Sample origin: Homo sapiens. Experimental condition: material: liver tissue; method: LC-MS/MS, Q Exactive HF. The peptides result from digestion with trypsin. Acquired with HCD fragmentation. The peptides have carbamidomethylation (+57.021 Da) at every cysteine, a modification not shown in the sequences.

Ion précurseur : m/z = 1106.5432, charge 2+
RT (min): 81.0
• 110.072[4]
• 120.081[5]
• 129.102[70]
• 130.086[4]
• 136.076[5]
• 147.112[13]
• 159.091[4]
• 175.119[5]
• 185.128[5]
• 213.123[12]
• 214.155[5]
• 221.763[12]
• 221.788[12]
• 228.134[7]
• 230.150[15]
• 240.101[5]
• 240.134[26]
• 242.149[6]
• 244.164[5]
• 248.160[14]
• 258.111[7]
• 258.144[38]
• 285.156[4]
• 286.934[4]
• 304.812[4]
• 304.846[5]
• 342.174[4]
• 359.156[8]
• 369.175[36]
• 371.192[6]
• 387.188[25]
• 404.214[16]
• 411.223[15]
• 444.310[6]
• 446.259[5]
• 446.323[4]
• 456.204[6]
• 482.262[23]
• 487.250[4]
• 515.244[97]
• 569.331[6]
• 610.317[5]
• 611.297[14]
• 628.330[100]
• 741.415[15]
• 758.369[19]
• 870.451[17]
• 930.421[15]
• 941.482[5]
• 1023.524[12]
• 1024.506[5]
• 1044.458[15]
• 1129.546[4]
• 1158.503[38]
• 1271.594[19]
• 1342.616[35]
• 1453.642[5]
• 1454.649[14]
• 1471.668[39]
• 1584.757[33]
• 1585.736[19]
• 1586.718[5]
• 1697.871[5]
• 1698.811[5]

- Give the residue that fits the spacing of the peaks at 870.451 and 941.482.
  Gap of 71.031 observed, consistent with residue mass 71.037 for alanine (A).

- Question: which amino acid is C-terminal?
  It is lysine (K).

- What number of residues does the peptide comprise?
  19 residues long.

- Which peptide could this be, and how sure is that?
  [Carbamyl]-ITEQLIEAINNGDFEAYTK, 0.99

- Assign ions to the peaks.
  Imm-F (120.081) | a1 (129.102) | y1-NH3 (130.086) | Imm-Y (136.076) | y1 (147.112) | internal AI (185.128) | internal QL-CO (214.155) | internal IN (228.134) | a2 (230.150) | b2-H2O (240.134) | internal QL (242.149) | y2 (248.160) | b2 (258.144) | internal INN (342.174) | internal TEQ (359.156) | b3-H2O (369.175) | internal EQL (371.192) | b3 (387.188) | y3 (411.223) | y4 (482.262) | a4 (487.250) | b4 (515.244) | b5-H2O (610.317) | y5 (611.297) | b5 (628.330) | b6 (741.415) | y6 (758.369) | b7 (870.451) | y8 (930.421) | b8 (941.482) | y9 (1044.458) | y10 (1158.503) | y11 (1271.594) | y12 (1342.616) | y13-H2O (1453.642) | y13-NH3 (1454.649) | y13 (1471.668) | y14 (1584.757) | y15 (1697.871)